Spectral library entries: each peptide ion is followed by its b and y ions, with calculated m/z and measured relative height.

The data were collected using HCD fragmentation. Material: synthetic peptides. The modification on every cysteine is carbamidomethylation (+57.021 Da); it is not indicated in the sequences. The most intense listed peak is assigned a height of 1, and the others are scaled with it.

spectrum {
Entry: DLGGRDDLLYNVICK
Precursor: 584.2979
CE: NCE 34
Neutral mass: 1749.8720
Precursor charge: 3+
147.113, 0.16 = y1
229.118, 0.18 = b2
307.143, 0.98 = y2
365.162, 0.01 = b7²⁺
398.705, 0.03 = y6²⁺
420.228, 0.53 = y3
421.704, 0.01 = b8²⁺
519.296, 0.26 = y4
614.289, 0.21 = b6
633.339, 0.48 = y5
729.316, 0.89 = b7
733.377, 0.03 = y12²⁺
761.888, 0.58 = y13²⁺
796.402, 0.55 = y6
842.400, 1.00 = b8
909.486, 0.09 = y7
955.484, 0.60 = b9
1118.548, 0.07 = b10
1232.591, 0.06 = b11
}

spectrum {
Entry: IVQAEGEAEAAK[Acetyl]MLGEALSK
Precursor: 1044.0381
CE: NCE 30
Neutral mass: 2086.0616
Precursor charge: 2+
147.113, 0.12 = y1
213.160, 0.41 = b2
234.145, 0.49 = y2
341.218, 0.92 = b3
347.229, 0.27 = y3
412.255, 0.39 = b4
418.266, 0.44 = y4
541.298, 0.30 = b5
547.309, 0.12 = y5
598.320, 0.16 = b6
604.330, 1.00 = y6
717.414, 0.58 = y7
727.362, 0.27 = b7
798.399, 0.27 = b8
848.455, 0.73 = y8
927.442, 0.18 = b9
998.479, 0.20 = b10
1018.560, 0.58 = y9
1069.516, 0.10 = b11
1089.597, 0.71 = y10
1160.634, 0.80 = y11
1239.622, 0.04 = b12
1289.677, 0.59 = y12
1360.714, 0.68 = y13
1370.662, 0.06 = b13
1489.757, 0.24 = y14
1546.778, 0.73 = y15
1675.821, 0.21 = y16
1746.858, 0.21 = y17
}

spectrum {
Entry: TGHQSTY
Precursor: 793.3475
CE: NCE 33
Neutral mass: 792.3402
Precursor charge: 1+
182.081, 0.05 = y1
283.129, 0.05 = y2
296.135, 1.00 = b3
424.194, 0.71 = b4
498.219, 0.09 = y4
511.226, 0.27 = b5
612.274, 0.12 = b6
635.278, 0.22 = y5
692.300, 0.04 = y6
}

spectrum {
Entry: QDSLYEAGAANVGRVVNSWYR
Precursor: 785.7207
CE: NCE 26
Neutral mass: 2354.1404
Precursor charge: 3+
244.093, 0.21 = b2
331.125, 0.12 = b3
444.209, 0.06 = b4
568.802, 0.04 = y9²⁺
607.272, 0.04 = b5
618.336, 0.03 = y10²⁺
675.357, 0.04 = y11²⁺
710.876, 0.13 = y12²⁺
725.337, 0.04 = y5
746.394, 0.08 = y13²⁺
774.905, 0.64 = y14²⁺
810.424, 0.81 = y15²⁺
874.945, 1.00 = y16²⁺
956.477, 0.92 = y17²⁺
1013.019, 0.15 = y18²⁺
1056.535, 0.36 = y19²⁺
1114.048, 0.10 = y20²⁺
}

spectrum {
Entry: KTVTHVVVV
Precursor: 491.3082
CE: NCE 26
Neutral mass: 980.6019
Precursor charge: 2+
118.086, 0.07 = y1
217.155, 0.46 = y2
230.150, 0.01 = b2
284.166, 0.06 = b5²⁺
316.223, 0.03 = y3
329.218, 0.01 = b3
333.700, 0.35 = b6²⁺
383.235, 1.00 = b7²⁺
430.266, 0.01 = b4
432.769, 0.90 = b8²⁺
552.350, 0.02 = y5
567.325, 0.15 = b5
653.398, 0.02 = y6
666.393, 0.31 = b6
752.466, 0.03 = y7
765.462, 0.60 = b7
853.514, 0.07 = y8
864.530, 0.12 = b8
}

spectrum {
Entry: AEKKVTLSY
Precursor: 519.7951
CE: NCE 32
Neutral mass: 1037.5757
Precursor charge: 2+
182.081, 0.91 = y1
201.087, 0.23 = b2
269.113, 1.00 = y2
329.182, 0.03 = b3
382.197, 0.03 = y3
385.742, 0.03 = b7²⁺
419.755, 0.10 = y7²⁺
429.258, 0.11 = b8²⁺
457.277, 0.07 = b4
483.245, 0.02 = y4
484.277, 0.05 = y8²⁺
556.345, 0.15 = b5
710.408, 0.11 = y6
770.477, 0.22 = b7
838.503, 0.20 = y7
857.509, 0.12 = b8
967.546, 0.02 = y8
}

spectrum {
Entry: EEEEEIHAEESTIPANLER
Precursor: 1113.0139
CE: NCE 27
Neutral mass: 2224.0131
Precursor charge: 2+
175.119, 0.10 = y1
259.092, 0.05 = b2
304.162, 0.02 = y2
388.135, 0.04 = b3
517.178, 0.04 = b4
646.220, 0.18 = b5
699.378, 1.00 = y6
733.865, 0.34 = y13²⁺
759.304, 0.11 = b6
790.407, 0.04 = y14²⁺
812.462, 0.09 = y7
854.929, 0.04 = y15²⁺
896.363, 0.27 = b7
913.510, 0.04 = y8
919.450, 0.08 = y16²⁺
967.400, 0.19 = b8
983.971, 0.13 = y17²⁺
1000.542, 0.16 = y9
1048.493, 0.04 = y18²⁺
1096.443, 0.15 = b9
1129.585, 0.17 = y10
1225.485, 0.09 = b10
1258.627, 0.34 = y11
1329.664, 0.46 = y12
1413.565, 0.03 = b12
1466.723, 0.41 = y13
1526.649, 0.24 = b13
1579.807, 0.03 = y14
}

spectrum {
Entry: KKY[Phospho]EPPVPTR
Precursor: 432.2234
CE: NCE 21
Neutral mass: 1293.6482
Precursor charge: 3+
129.102, 0.01 = b2²⁺
175.119, 0.03 = y1
187.113, 0.10 = y3²⁺
285.174, 0.03 = y5²⁺
315.138, 0.07 = b4²⁺
333.700, 0.31 = y6²⁺
363.665, 0.24 = b5²⁺
373.219, 1.00 = y3
412.191, 0.26 = b6²⁺
461.725, 0.76 = b7²⁺
472.288, 0.09 = y4
569.341, 0.23 = y5
583.784, 0.01 = y9²⁺
629.269, 0.14 = b4
666.393, 0.06 = y6
726.322, 0.03 = b5
922.443, 0.04 = b7
}

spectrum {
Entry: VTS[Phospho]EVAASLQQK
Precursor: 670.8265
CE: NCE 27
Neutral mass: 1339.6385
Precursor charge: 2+
147.113, 0.06 = y1
201.123, 0.15 = b2
275.171, 0.09 = y2
368.122, 0.04 = b3
403.230, 0.08 = y3
422.748, 0.02 = y8²⁺
497.164, 0.10 = b4
516.314, 0.09 = y4
596.233, 0.09 = b5
603.346, 0.37 = y5
621.292, 0.08 = y11²⁺
667.270, 0.02 = b6
674.383, 0.47 = y6
745.420, 1.00 = y7
844.489, 0.26 = y8
973.531, 0.08 = y9
1140.530, 0.15 = y10
}

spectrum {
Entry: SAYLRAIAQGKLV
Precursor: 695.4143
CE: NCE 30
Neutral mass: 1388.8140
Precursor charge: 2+
159.076, 0.03 = b2
231.170, 0.10 = y2
322.140, 0.05 = b3
359.265, 0.05 = y3
416.287, 0.08 = y4
516.285, 0.01 = b10²⁺
544.345, 0.01 = y5
580.333, 0.08 = b11²⁺
591.325, 0.05 = b5
615.382, 0.04 = y6
616.380, 0.04 = y11²⁺
636.875, 1.00 = b12²⁺
662.362, 0.04 = b6
775.446, 0.27 = b7
846.483, 0.23 = b8
974.542, 0.38 = b9
1031.563, 0.27 = b10
1159.658, 0.14 = b11
}